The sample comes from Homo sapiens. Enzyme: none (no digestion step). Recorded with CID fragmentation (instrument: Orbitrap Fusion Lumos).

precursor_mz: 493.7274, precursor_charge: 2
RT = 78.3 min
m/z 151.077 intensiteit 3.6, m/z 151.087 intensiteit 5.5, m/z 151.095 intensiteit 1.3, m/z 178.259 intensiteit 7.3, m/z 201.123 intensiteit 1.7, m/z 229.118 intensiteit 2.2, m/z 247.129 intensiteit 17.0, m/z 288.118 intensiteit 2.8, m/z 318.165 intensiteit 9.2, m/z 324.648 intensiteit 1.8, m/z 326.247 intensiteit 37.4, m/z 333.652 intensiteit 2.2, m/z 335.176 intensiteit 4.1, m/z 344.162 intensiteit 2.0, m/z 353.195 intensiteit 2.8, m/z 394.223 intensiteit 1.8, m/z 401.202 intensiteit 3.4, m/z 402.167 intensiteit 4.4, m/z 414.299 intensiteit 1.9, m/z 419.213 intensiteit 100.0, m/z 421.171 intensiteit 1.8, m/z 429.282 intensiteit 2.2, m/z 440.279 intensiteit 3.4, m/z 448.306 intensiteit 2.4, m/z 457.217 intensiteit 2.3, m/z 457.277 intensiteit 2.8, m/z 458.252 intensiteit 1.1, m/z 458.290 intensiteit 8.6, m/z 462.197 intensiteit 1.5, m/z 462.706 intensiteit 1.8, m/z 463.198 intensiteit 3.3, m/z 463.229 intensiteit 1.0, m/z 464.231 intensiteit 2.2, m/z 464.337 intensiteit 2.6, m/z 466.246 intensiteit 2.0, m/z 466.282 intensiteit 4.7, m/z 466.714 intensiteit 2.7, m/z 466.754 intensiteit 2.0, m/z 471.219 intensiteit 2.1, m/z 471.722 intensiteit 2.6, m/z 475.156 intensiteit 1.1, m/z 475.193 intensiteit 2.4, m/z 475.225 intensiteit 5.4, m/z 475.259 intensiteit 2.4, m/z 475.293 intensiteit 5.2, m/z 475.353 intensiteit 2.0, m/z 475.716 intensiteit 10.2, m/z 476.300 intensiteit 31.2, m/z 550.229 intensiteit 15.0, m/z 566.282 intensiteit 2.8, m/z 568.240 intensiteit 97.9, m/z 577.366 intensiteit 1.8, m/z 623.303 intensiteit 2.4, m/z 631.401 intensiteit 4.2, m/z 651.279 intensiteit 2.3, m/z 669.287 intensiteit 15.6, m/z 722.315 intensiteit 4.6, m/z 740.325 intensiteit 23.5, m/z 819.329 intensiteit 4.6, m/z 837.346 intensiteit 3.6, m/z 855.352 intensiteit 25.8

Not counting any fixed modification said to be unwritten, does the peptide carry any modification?
None.

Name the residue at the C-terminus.
Leucine or isoleucine, i.e. L/I.

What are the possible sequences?
ESFGFTADL (prob. 99%)

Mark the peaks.
y2-H2O+ (229.118), y2+ (247.129), internal-TAD (288.118), y3+ (318.165), y4-H2O+ (401.202), y4+ (419.213), b4+ (421.171), b5-H2O+ (550.229), y5+ (566.282), b5+ (568.240), y6+ (623.303), b6-H2O+ (651.279), b6+ (669.287), b7-H2O+ (722.315), b7+ (740.325), b8-H2O+ (837.346), b8+ (855.352)

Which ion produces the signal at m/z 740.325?
The ion observed at m/z 740.325 is b7+. It represents the first 7 residues (ESFGFTA), charge 1+.

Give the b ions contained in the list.
b4, b5, b6, b7 and b8.